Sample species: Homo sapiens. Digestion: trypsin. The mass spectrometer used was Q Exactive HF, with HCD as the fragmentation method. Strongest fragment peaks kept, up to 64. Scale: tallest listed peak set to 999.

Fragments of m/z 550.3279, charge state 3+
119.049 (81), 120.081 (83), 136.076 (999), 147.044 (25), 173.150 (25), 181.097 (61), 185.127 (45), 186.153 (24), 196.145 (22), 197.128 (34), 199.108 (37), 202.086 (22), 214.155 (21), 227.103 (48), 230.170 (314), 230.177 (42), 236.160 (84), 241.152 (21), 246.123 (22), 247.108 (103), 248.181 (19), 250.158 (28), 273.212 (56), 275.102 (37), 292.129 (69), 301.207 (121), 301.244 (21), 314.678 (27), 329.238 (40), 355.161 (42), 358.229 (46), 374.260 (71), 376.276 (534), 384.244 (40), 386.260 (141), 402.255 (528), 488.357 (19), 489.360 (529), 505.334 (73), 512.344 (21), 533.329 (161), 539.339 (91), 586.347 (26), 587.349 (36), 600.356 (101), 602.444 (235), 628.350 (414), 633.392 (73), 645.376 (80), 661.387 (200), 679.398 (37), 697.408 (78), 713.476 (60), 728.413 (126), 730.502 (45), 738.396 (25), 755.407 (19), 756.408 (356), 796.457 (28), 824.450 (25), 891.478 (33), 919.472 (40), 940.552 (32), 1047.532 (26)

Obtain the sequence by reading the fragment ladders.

The precursor sits at m/z 550.3279 with charge 3+, so the neutral mass is 1647.962 Da.

y ladder as read from the C-terminus, with water plus a proton (19.018) as the base:
y1 376.276: +357.258 = K(+229.16)
y2 489.360: +113.084 = L/I
y3 602.444: +113.084 = L/I
y4 730.502: +128.058 = Q
MH+ - last y ion: 918.47 = an unassigned stretch

The b-ion series, read from the N-terminus, with a start of 1.007 (one proton):
b1 301.207: +300.200 = A with the terminal +229.16
b2 402.255: +101.048 = T
b4 628.350: +226.095 = possibly E + P
b5 756.408: +128.058 = Q
b6 919.472: +163.064 = Y
b7 1047.532: +128.060 = Q
The gap from the last b ion to the whole peptide (MH+, less water) is 583.43, which corresponds to an unassigned stretch

From these steps alone: (+229.16)-AT<226.095>QYQLLK(+229.16). Each L may be isoleucine.

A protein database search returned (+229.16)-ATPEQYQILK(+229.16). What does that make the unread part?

The gap of 226.095 is PE, calculated 226.095.
The whole peptide comes to 1647.960 Da, against 1647.962 measured.

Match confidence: 99%
Identified fragments:
imm Y	136.076
internal-TP-H2O	181.097
internal-TP	199.108
internal-PE	227.103
tag ion	230.170
a1	273.212
internal-QY	292.129
b1	301.207
internal-PEQ	355.161
a2	374.260
y1	376.276
b2-H2O	384.244
b2	402.255
y2	489.360
a4	600.356
y3	602.444
b4	628.350
y4-NH3	713.476
a5	728.413
y4	730.502
b5-H2O	738.396
b5	756.408
a6	891.478
b6	919.472
b7	1047.532